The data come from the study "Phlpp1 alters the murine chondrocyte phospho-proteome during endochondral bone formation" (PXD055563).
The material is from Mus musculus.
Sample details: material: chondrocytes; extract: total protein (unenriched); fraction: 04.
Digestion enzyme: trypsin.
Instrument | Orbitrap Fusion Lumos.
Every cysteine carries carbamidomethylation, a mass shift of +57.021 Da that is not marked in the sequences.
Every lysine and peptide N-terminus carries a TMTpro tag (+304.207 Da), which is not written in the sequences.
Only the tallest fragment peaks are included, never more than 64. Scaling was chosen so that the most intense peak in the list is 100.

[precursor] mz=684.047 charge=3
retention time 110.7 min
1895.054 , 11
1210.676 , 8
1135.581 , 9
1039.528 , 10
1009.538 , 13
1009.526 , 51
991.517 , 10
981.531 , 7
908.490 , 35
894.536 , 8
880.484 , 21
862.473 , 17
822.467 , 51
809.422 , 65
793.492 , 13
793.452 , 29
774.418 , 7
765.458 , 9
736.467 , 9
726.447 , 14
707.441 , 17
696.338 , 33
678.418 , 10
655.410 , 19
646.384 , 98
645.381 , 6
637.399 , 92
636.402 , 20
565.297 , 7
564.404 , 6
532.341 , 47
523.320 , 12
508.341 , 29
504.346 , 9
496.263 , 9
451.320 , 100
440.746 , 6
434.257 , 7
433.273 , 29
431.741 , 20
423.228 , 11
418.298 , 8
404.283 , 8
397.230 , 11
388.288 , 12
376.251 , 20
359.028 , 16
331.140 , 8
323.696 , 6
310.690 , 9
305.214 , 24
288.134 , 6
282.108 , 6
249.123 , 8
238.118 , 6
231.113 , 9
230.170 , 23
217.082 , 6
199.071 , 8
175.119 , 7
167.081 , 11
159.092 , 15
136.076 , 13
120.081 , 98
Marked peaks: 451.320 = y1+ +K, 637.399 = y2+ +W, 736.467 = y3+ +V, 793.492 = y4+ +G, 894.536 = y5+ +T, 376.251 = b1+ +A, 433.273 = b2+ +G, 532.341 = b3+ +V, 646.384 = b4+ +N, 793.452 = b5+ +F, 880.484 = b6+ +S, 1009.526 = b7+ +E, 310.690 = y2-NH3++, 862.473 = b6-H2O+, 991.517 = b7-H2O+, 504.346 = a3+, 765.458 = a5+, 981.531 = a7+, 199.071 = int. SE-H2O, 217.082 = int. SE, 231.113 = int. FT-H2O, 249.123 = int. FT, 120.081 = imm F, 159.092 = imm W, 305.214 = intact tag
ID: AGVNFSEFTGVWK - 99%
Chemical formula: C84[13C]14H146N18[15N]4O25
Bonds covered: 12 of 12
Protein's organism: Mus musculus
Order taken from the database: none
Likely also present: EMMLVTSGAVAFGK [z=3] - 508.341 = y2+, 565.297 = b2+, 655.410 = y3+, 696.338 = b3+, 726.447 = y4+, 809.422 = b4+, 908.490 = b5+, 1009.538 = b6+